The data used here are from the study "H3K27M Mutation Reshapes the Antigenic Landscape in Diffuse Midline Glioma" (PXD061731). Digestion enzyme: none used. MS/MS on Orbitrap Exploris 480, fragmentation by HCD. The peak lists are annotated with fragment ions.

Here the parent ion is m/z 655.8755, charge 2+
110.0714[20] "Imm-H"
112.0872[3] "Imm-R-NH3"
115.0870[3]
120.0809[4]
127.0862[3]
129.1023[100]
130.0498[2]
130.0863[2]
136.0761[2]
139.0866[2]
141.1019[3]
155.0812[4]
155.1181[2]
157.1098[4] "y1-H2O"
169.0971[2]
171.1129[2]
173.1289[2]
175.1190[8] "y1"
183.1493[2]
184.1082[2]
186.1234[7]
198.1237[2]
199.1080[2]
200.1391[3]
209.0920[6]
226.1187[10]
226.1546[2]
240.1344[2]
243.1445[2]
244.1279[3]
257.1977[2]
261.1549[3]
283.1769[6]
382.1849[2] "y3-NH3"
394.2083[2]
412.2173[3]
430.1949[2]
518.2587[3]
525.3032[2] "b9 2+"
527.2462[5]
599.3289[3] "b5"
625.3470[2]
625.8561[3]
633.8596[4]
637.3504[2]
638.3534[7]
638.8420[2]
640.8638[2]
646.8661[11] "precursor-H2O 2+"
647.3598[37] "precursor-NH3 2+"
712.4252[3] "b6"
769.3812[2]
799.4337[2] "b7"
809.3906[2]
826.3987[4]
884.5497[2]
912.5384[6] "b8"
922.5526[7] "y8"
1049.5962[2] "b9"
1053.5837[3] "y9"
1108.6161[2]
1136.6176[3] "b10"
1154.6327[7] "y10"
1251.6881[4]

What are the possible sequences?
RTMPLLSLHSR, probability 0.99

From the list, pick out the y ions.
y1, y8, y9 and y10.

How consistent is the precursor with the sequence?
Since the calculated m/z is 655.8717, the error works out to +5.8 ppm.